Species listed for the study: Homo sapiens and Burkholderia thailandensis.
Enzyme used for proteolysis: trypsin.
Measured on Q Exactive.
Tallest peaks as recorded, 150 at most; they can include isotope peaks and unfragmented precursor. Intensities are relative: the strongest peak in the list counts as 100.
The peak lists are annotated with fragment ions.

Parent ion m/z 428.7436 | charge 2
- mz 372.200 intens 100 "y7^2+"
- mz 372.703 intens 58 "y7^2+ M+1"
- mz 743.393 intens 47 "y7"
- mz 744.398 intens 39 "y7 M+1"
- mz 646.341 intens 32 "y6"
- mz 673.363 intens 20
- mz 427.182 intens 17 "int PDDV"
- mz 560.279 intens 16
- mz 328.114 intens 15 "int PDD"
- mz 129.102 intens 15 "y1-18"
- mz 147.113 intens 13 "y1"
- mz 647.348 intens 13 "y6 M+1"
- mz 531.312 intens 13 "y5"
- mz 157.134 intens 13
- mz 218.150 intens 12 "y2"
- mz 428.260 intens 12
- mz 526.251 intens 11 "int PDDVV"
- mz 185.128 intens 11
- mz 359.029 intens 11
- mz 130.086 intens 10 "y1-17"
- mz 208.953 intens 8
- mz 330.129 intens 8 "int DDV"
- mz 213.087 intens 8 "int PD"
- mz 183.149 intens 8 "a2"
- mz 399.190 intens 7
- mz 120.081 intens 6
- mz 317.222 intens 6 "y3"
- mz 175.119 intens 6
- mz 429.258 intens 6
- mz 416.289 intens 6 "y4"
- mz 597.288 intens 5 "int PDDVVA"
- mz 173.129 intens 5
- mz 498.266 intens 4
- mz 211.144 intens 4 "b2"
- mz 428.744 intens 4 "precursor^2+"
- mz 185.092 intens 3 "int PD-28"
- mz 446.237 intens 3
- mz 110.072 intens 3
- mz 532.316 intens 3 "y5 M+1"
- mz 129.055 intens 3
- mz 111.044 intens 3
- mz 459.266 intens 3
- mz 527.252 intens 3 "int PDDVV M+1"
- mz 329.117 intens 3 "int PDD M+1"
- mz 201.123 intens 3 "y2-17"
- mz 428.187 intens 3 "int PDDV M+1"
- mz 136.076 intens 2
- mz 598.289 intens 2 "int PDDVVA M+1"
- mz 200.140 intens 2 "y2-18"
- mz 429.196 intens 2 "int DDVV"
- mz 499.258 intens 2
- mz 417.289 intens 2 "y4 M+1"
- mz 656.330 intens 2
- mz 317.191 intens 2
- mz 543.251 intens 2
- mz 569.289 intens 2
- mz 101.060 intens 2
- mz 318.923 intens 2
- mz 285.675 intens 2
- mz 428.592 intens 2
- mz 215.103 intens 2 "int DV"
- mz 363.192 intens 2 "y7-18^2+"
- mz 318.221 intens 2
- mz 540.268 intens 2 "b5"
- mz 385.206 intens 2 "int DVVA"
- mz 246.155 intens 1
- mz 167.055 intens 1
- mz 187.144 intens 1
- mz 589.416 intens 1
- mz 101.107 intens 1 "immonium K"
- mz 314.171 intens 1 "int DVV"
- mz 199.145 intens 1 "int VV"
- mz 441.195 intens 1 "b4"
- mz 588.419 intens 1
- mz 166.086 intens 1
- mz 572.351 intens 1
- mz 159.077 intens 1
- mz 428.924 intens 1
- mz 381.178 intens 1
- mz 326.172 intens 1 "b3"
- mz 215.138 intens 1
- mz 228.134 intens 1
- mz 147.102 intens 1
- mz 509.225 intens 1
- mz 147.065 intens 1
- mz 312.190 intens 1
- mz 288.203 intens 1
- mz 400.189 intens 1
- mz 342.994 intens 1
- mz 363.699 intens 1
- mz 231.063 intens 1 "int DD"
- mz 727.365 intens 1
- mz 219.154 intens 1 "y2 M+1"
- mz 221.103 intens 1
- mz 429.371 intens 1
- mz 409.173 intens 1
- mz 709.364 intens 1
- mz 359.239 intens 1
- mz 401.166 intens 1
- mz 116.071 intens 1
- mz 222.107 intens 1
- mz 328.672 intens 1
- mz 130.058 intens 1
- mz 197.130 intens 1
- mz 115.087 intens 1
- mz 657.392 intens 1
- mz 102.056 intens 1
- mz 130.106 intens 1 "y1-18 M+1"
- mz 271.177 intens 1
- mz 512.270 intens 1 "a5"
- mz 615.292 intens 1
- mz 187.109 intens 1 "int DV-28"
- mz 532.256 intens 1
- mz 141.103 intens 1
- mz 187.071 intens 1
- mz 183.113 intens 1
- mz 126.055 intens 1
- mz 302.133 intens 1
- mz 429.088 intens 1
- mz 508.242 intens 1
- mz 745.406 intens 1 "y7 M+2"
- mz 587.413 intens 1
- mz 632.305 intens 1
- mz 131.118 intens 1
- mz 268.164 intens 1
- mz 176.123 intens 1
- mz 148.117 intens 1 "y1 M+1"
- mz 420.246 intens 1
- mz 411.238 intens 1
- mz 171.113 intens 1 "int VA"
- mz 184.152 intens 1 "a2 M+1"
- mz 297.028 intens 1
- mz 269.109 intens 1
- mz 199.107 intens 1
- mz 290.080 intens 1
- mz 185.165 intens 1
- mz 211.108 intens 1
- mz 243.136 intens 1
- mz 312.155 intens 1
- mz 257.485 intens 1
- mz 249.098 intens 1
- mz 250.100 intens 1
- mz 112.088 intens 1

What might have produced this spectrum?
LPDDVVAK - 99%